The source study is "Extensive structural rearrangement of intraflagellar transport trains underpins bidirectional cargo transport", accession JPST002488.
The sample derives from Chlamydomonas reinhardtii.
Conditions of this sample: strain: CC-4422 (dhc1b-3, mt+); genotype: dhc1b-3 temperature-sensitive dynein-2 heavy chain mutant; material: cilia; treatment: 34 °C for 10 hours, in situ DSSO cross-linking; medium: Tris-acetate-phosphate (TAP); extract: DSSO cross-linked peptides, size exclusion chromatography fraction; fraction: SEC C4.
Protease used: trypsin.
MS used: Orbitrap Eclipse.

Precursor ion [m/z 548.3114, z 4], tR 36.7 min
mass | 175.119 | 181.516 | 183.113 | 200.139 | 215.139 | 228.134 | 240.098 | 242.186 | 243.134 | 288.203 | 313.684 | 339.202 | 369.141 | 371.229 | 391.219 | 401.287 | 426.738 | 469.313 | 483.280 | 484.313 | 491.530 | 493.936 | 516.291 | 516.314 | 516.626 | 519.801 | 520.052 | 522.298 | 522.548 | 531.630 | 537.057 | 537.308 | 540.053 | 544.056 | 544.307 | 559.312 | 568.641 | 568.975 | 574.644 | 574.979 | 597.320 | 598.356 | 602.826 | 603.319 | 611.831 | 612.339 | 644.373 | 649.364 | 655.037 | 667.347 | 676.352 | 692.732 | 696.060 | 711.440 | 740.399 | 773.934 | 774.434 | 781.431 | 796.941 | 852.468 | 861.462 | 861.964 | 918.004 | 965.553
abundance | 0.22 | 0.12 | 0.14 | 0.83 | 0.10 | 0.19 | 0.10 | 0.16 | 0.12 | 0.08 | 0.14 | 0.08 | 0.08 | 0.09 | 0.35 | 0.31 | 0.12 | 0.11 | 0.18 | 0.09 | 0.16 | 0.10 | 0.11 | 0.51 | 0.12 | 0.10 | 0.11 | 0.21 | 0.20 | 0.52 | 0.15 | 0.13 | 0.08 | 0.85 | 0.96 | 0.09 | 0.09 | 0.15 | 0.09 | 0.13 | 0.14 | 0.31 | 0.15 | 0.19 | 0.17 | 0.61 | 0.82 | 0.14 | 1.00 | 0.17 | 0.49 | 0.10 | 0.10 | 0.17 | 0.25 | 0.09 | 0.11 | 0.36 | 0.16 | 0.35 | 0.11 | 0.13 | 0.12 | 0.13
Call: NLKLELKEQELAHQDIIR [secure]
Monoisotopic mass: 2189.2168 Da
Error: -0.1 ppm
Bond coverage: 16 of 17
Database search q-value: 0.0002
From protein: Dynein regulatory complex subunit 4 (DRC4, Q7XJ96)
Position in protein: 143-160
Species: Chlamydomonas reinhardtii
Matched peaks: 655.037 [y16+++], 544.307 [precursor-NH3++++ iso1], 544.056 [precursor-NH3++++], 200.139 [a2], 644.373 [y5], 612.339 [y15+++], 531.630 [y13+++], 516.314 [y4], 676.352 [y11++], 781.431 [y6], 391.219 [y6++], 852.468 [y7], 598.356 [b5], 401.287 [y3], 740.399 [y12++], 175.119 [y1], 228.134 [b2], 603.319 [y10-NH3++], 483.280 [y8++], 611.831 [y10++], 667.347 [y11-H2O++], 711.440 [b6], 796.941 [y13++], 491.530 [y16++++], 242.186 [internal LK], 602.826 [y10-H2O++], 597.320 [b15+++], 313.684 [y5-H2O++], 965.553 [y8], 574.979 [y14+++ iso1], 861.964 [y14++ iso1], 918.004 [y15++], 516.626 [b13+++ iso1], 426.738 [y7++], 243.134 [internal LE], 520.052 [y17++++ iso1], 861.462 [y14++], 469.313 [b4], 774.434 [b13++ iso1], 516.291 [b13+++], 215.139 [internal LE-CO], 493.936 [y12+++], 692.732 [y17+++], 519.801 [y17++++], 574.644 [y14+++], 773.934 [b13++], 484.313 [internal LKLE], 371.229 [internal KLE], 288.203 [y2], 339.202 [b3-NH3]